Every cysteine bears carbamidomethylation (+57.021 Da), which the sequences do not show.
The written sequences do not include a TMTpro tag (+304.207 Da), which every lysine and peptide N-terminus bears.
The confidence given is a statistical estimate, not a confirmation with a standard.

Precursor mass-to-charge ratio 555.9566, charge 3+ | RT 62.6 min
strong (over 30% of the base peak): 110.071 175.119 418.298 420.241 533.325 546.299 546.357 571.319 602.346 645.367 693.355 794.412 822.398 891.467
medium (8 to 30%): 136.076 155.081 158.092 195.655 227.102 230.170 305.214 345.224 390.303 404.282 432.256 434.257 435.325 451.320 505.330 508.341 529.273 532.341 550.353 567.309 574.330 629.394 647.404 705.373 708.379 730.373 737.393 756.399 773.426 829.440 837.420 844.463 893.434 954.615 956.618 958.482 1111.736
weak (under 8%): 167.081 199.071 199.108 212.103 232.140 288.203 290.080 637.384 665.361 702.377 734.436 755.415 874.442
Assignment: DICEAQVNSLGR (very high, 99%)
Modified residues: only the fixed ones; Molecular formula: C62[13C]7H117N19[15N]2O24S; Explained intensity: 39%; Bonds covered: 11 of 11; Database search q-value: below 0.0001; Protein match: Complement C3 (C3, Q2UVX4); Protein positions: 1155-1166; Organism: Bos taurus; Measured neutral mass: 1664.848 Da
Annotated peaks: [(175.119, "y1"), (232.140, "y2"), (345.224, "y3"), (432.256, "y4"), (546.299, "y5"), (645.367, "y6"), (773.426, "y7"), (844.463, "y8"), (420.241, "b1"), (533.325, "b2"), (693.355, "b3"), (822.398, "b4"), (893.434, "b5"), (158.092, "y1-NH3"), (529.273, "y5-NH3"), (755.415, "y7-H2O"), (756.399, "y7-NH3"), (505.330, "a2"), (665.361, "a3"), (305.214, "tag ion")]
Likely also present: IQTQPGYANTLR, 3+, precursor 555.98. Ions: y2 288.203, b2 546.357, y5 574.330, b3 647.404, y6 737.393, y7 794.412, y8 891.467

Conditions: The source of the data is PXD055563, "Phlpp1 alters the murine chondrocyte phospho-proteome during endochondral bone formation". Origin (species): Mus musculus. Sample details: material: chondrocytes; extract: total protein (unenriched); fraction: 05. Proteins were proteolysed with trypsin. The experiment used Orbitrap Fusion Lumos as its mass spectrometer.